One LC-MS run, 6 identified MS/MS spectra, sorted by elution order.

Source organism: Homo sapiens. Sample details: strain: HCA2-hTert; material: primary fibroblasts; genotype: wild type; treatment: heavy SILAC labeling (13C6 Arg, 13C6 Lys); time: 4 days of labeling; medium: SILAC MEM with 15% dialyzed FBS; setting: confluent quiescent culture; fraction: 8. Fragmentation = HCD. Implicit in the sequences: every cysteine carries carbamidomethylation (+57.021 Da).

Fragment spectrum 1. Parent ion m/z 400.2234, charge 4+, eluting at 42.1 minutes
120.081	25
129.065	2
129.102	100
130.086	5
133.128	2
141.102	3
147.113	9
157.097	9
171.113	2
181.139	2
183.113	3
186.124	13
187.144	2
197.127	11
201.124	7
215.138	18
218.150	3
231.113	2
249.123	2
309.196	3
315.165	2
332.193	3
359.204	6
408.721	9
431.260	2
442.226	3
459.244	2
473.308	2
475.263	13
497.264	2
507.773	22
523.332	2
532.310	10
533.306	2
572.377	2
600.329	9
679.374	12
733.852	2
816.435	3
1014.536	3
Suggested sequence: GVELGKPTHFTVNAK (prob. 99%)
Calculated mass: 1596.8624 Da
Labelled peaks:
120.081	Imm-F
129.102	a2+
130.086	y1-NH3+
147.113	y1+
157.097	b2+
171.113	int. LG
186.124	int. GK
201.124	y2-NH3+
218.150	y2+
231.113	int. FT-H2O
249.123	int. FT
315.165	y3-NH3+
332.193	y3+
408.721	y7++
431.260	y4+
459.244	y8++
507.773	y9++
532.310	y5+
600.329	y11++
679.374	y6+
816.435	y7+
1014.536	y9+

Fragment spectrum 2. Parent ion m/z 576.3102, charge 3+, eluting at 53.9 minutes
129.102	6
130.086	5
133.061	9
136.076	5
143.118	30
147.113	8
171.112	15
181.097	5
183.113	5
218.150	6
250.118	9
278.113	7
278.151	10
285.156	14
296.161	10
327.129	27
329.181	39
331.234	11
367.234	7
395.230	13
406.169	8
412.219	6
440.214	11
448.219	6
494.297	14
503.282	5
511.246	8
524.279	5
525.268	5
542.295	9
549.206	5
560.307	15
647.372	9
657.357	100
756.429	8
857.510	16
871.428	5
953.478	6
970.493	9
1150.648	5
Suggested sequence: GINYQPPTVVPGGDLAK picked at isotope +1 (prob. 90%)
Calculated mass: 1724.9097 Da
Labelled peaks:
129.102	y1-H2O+
130.086	y1-NH3+
136.076	Imm-Y
143.118	a2+
147.113	y1+
171.112	b2+
218.150	y2+
250.118	int. NY-CO
278.113	int. NY
278.151	int. PPT-H2O
285.156	b3+
296.161	int. PPT
327.129	int. PGGD
329.181	y7++
331.234	y3+
395.230	int. PPTV
406.169	int. NYQ
440.214	int. PGGDL
448.219	b4+
494.297	int. PPTVV
503.282	y5+
542.295	y6-H2O+
560.307	y6+
657.357	y7+
756.429	y8+
871.428	b8+
953.478	b9-NH3+
970.493	b9+
1150.648	y12+

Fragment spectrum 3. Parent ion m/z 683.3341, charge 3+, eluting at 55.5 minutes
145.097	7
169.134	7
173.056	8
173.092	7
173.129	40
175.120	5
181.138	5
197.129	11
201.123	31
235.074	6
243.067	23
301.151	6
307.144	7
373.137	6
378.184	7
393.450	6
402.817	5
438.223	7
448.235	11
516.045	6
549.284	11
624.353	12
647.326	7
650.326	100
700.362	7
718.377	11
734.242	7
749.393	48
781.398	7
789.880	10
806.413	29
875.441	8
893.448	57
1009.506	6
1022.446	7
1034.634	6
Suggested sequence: GDLNHLVSATM[Oxidation]SGVTTCLR (prob. 90%)
Calculated mass: 2046.9827 Da
Labelled peaks:
145.097	int. AT-CO
173.056	b2+
173.092	int. AT
173.129	int. VT-CO
175.120	y1+
201.123	int. VT
235.074	int. M[Oxidation]S
438.223	y8-H2O++
448.235	y3+
549.284	y4+
650.326	b6+
749.393	b7+
806.413	y7+
875.441	y8-H2O+
893.448	y8+

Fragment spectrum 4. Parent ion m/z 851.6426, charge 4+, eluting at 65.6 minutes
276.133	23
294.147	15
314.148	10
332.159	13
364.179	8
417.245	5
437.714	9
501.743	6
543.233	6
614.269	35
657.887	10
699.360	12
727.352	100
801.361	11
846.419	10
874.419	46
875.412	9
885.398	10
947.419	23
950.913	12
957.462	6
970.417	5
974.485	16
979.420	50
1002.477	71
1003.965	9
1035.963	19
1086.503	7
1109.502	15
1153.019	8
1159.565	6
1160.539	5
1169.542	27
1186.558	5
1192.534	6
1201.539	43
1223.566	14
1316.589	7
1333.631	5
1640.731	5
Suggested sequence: RCPEALFQPSFLGMESCGIHETTFNSIM[Oxidation]K (prob. 99%)
Calculated mass: 3402.5505 Da
Labelled peaks:
276.133	int. FQ
294.147	y2+
314.148	int. PSF-H2O
332.159	int. PSF
364.179	b6++
437.714	b7++
501.743	b8++
543.233	b4+
614.269	b5+
699.360	a6+
727.352	b6+
801.361	y21+++
846.419	a7+
874.419	b7+
885.398	y15++
947.419	y17-CH4SO++
950.913	y16++
957.462	y8+
970.417	y17-H2O++
974.485	a8+
979.420	y17++
1002.477	b8+
1003.965	y18-CH4SO++
1035.963	y18++
1086.503	y9+
1109.502	y19++
1153.019	y20++
1159.565	y10-CH4SO+
1169.542	b10-NH3+
1186.558	b10+
1192.534	y21-H2O++
1201.539	y21++
1223.566	y10+
1333.631	b11+
1640.731	y14+

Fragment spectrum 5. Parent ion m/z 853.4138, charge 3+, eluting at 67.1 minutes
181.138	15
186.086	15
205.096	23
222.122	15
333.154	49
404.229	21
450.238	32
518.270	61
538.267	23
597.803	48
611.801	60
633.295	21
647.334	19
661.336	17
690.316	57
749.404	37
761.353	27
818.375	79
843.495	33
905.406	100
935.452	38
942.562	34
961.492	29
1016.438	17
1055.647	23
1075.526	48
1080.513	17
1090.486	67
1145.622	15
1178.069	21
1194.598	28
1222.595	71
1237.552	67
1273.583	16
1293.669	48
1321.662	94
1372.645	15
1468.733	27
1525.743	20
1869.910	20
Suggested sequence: FGQIFRPDNFVFGQSGAGN[Deamidated]NWAK (prob. 95%)
Calculated mass: 2557.2139 Da
Labelled peaks:
186.086	int. GQ
205.096	b2+
333.154	b3+
404.229	y3+
518.270	y4+
538.267	b9++
611.801	b10++
633.295	y5+
661.336	b11++
690.316	y6+
749.404	b6+
761.353	y7+
818.375	y8+
905.406	y9+
961.492	b8+
1016.438	y10-NH3+
1075.526	b9+
1090.486	y11+
1194.598	a10+
1222.595	b10+
1237.552	y12+
1293.669	a11+
1321.662	b11+
1468.733	b12+
1525.743	b13+

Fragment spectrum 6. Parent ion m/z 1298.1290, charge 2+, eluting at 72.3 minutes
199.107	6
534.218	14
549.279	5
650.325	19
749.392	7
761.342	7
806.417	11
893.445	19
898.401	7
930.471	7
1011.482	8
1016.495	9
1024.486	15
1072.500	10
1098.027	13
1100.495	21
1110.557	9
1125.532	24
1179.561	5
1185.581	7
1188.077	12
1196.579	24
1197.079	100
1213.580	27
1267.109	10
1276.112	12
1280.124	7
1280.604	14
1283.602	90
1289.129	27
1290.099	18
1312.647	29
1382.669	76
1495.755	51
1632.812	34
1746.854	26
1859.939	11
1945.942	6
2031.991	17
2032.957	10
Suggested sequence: TTPTYGDLNHLVSATMSGVTTCLR (prob. 99%)
Calculated mass: 2594.2469 Da
Labelled peaks:
199.107	int. TP
534.218	int. PTYGD
549.279	y4+
650.325	y5+
749.392	y6+
806.417	y7+
893.445	y8+
930.471	y17++
1016.495	y19++
1024.486	y9+
1072.500	a10+
1098.027	y20++
1100.495	b10+
1125.532	y10+
1185.581	a11+
1188.077	y22-H2O++
1196.579	y11+
1197.079	y22++
1213.580	b11+
1283.602	y12+
1289.129	p-H2O++
1312.647	b12+
1382.669	y13+
1495.755	y14+
1632.812	y15+
1746.854	y16+
1859.939	y17+
2031.991	y19+